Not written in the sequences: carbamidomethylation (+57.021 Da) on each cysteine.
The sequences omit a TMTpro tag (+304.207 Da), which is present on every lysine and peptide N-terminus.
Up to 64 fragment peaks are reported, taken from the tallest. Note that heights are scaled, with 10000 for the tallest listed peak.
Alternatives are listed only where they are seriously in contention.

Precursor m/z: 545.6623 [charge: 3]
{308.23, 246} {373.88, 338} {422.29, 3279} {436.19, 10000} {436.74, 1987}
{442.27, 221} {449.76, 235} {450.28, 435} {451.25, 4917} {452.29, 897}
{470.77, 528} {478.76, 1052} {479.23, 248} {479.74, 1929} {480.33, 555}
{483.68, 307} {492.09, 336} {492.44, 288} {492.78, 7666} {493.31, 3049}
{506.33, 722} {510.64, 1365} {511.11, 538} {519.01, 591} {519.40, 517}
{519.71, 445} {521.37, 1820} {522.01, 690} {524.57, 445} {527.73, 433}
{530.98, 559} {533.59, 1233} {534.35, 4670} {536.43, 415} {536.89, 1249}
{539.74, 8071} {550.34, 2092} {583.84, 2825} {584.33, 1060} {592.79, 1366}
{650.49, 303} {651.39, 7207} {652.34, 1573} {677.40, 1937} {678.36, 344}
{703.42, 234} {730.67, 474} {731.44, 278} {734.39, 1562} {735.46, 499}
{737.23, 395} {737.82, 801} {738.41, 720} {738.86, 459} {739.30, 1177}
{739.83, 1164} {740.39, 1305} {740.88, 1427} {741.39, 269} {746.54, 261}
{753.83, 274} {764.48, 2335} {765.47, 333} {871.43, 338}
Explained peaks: 451.25 is y1 | 550.34 is y2 | 651.39 is y3 | 764.48 is y4 | 479.74 is y6^2+ | 677.40 is b4 | 734.39 is b5 | 871.43 is b6 | 436.19 is b6^2+ | 492.78 is b7^2+ | 592.79 is b9^2+ | 534.35 is b8-H2O^2+ | 583.84 is b9-H2O^2+ | 539.74 is precursor-H2O^3+ | 452.29 is y1 M+1 | 652.34 is y3 M+1 | 678.36 is b4 M+1 | 735.46 is b5 M+1 | 765.47 is y4 M+1
Assignment: TAAEGHLTVK
Certainty: 99%
Other possibilities: nothing close
Formula: C60[13C]14H125N15[15N]4O21 | Error: +0.1 ppm | Explained intensity: 64% | Backbone bonds with an ion: 6 of 9 | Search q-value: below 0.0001 | Organism: Streptomyces formicae | Observed mass: 1633.965 Da | Residues whose order the peaks leave open: T1-E4

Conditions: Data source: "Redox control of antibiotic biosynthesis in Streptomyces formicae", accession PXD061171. Sample origin: Streptomyces formicae. The sample: material: whole-cell biomass; medium: SFM agar; time: 5 days growth. Cleaved with trypsin. The mass spectrometer used was Orbitrap Eclipse, with CID as the fragmentation method. Fragment m/z values are accurate only to about 0.5.